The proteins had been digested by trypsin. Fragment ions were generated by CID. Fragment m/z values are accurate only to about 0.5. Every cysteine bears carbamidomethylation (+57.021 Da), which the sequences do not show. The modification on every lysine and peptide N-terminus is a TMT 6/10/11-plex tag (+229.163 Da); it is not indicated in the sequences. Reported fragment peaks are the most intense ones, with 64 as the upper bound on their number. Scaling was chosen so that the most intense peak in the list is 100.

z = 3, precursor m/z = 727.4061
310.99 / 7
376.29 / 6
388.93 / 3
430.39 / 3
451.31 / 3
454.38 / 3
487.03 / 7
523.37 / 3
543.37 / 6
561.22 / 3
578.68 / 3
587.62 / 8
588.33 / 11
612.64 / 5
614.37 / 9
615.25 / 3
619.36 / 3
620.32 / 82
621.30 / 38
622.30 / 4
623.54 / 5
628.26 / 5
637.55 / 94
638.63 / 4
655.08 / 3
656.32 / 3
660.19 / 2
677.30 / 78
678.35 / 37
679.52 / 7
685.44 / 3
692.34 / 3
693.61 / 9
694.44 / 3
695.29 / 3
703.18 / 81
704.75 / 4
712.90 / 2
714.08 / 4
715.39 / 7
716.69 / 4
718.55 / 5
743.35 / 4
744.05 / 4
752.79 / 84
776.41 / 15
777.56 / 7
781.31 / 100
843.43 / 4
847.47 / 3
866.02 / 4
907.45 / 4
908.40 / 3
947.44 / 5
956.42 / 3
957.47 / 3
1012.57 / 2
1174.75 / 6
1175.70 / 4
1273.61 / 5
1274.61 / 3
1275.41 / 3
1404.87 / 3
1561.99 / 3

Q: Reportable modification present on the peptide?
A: Nope.

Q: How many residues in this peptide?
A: Peptide length = 16 residues.

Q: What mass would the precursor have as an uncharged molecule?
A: Evaluating 3 × (m/z − 1.00728) gives 2179.196 Da.

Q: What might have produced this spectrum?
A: SLLATQESDVMVGPFK (confidence 99%)

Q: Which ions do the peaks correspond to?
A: y1 = 376.29, b2 = 430.39, y2 = 523.37, b3 = 543.37, y8++ = 561.22, b4 = 614.37, b4 isotope = 615.25, y3 = 620.32, y3 isotope = 621.30, b10-H2O++ = 628.26, b10++ = 637.55, y4 = 677.30, y4 isotope = 678.35, b11-H2O++ = 693.61, b11++ = 703.18, b5 = 715.39, b12-H2O++ = 743.35, b12++ = 752.79, y5 = 776.41, y5 isotope = 777.56, b13++ = 781.31, b6 = 843.43, y6 = 907.45, y6 isotope = 908.40, b10 = 1273.61, b10 isotope = 1274.61

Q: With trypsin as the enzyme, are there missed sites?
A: No.

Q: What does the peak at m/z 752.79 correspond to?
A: At m/z 752.79: b12++, corresponding to the first 12 residues (SLLATQESDVMV), charge 2+.

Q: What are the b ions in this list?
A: b2, b3, b4, b5, b6, b10, b11, b12 and b13.